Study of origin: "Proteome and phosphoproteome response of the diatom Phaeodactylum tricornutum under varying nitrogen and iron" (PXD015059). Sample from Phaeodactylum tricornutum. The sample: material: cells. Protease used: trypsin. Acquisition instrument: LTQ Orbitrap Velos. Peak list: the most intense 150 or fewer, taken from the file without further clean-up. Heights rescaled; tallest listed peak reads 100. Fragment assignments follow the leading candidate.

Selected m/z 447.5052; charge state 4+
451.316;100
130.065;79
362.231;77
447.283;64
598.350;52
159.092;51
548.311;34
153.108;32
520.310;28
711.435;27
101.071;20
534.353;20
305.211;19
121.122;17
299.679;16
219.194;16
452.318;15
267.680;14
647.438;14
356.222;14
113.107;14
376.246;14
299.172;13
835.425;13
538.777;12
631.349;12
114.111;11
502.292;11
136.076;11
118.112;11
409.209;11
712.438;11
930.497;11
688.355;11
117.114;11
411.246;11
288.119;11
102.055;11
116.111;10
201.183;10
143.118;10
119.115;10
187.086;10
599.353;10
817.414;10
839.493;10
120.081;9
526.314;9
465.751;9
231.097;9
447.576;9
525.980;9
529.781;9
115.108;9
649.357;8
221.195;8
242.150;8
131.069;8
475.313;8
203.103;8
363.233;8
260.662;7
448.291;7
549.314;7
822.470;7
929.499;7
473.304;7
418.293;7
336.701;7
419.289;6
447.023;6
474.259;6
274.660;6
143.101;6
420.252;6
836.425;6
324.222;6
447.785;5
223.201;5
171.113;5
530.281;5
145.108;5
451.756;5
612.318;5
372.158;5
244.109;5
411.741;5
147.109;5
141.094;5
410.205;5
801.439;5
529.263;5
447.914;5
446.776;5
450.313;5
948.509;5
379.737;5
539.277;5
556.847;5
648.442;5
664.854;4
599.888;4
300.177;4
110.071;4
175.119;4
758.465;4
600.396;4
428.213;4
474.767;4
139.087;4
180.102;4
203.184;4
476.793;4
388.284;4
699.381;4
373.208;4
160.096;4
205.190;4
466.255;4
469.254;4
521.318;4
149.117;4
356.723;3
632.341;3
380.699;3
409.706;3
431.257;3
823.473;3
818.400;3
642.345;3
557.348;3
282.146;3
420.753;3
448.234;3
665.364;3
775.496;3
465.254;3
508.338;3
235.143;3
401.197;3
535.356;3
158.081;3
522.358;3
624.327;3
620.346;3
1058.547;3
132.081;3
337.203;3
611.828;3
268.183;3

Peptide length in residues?
10 amino acid residues.

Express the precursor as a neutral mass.
The value is 1785.992 Da, the product of (m/z − 1.00728) and 4.

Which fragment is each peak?
  451.316 y1
  598.350 y2
  299.679 y2 2+
  711.435 y3
  356.222 y3 2+
  839.493 y4
  420.252 y4 2+
  476.793 y5 2+
  620.346 y8 2+
  362.231 b1
  548.311 b2
  649.357 b3
  835.425 b5
  948.509 b6
  534.353 y2-CH4SO
  267.680 y2-CH4SO 2+
  647.438 y3-CH4SO
  324.222 y3-CH4SO 2+
  775.496 y4-CH4SO
  822.470 y4-NH3
  411.741 y4-NH3 2+
  611.828 y8-NH3 2+
  631.349 b3-H2O
  817.414 b5-H2O
  930.497 b6-H2O
  1058.547 b7-H2O
  520.310 a2
  143.118 internal-GL-CO
  171.113 internal-GL
  203.103 internal-TE-CO
  231.097 internal-TE
  242.150 internal-LQ
  288.119 internal-TEG
  299.172 internal-GLQ
  428.213 internal-EGLQ
  101.071 immonium Q
  102.055 immonium E
  159.092 immonium W
  305.211 tag ion
  113.107 tag reporter
  114.111 tag reporter
  115.108 tag reporter
  116.111 tag reporter
  117.114 tag reporter
  118.112 tag reporter
  119.115 tag reporter
  121.122 tag reporter
  160.096 immonium W 13C
  268.183 y2-CH4SO 2+ 13C
  300.177 internal-GLQ 13C
  356.723 y3 2+ 13C
  363.233 b1 13C
  420.753 y4 2+ 13C
  452.318 y1 13C
  521.318 a2 13C
  535.356 y2-CH4SO 13C
  549.314 b2 13C
  599.353 y2 13C
  648.442 y3-CH4SO 13C
  712.438 y3 13C
  823.473 y4-NH3 13C
  836.425 b5 13C

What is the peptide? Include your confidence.
(+304.21)-GWTEGLQLM(+15.99)K(+304.21) (confidence 99%)